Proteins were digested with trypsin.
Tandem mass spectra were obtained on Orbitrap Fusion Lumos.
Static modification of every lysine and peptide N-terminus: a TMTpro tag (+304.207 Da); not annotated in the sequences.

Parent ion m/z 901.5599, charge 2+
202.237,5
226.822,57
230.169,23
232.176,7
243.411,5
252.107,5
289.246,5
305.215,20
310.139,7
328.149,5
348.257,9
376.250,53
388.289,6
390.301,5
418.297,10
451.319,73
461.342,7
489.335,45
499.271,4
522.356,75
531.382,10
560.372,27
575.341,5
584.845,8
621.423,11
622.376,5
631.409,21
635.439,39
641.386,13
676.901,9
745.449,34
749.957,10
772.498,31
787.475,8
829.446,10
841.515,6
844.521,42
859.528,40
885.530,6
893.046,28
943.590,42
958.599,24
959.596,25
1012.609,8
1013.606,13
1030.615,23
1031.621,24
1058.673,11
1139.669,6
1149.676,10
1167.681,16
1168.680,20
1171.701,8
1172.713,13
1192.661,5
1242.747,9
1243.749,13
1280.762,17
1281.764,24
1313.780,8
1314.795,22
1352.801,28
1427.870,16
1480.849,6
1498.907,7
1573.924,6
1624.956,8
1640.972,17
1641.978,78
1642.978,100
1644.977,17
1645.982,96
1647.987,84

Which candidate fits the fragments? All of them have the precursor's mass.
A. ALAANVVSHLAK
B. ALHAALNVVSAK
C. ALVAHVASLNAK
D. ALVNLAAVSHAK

Option: A; peptide: ALAANVVSHLAK.

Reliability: confident, 99%
Peak annotations:
- 305.215: whole tag
- 348.257: a1
- 376.250: b1
- 451.319: y1
- 461.342: a2
- 489.335: b2
- 522.356: y2
- 560.372: b3
- 575.341: b9-18(2+)
- 631.409: b4
- 635.439: y3
- 745.449: b5
- 772.498: y4
- 841.515: y5-18
- 844.521: b6
- 859.528: y5
- 893.046: parent-17(2+)
- 943.590: b7
- 958.599: y6
- 959.596: y6 M+1
- 1012.609: b8-18
- 1030.615: b8
- 1031.621: b8 M+1
- 1149.676: b9-18
- 1167.681: b9
- 1168.680: b9 M+1
- 1171.701: y8
- 1242.747: y9
- 1243.749: y9 M+1
- 1280.762: b10
- 1281.764: b10 M+1
- 1313.780: y10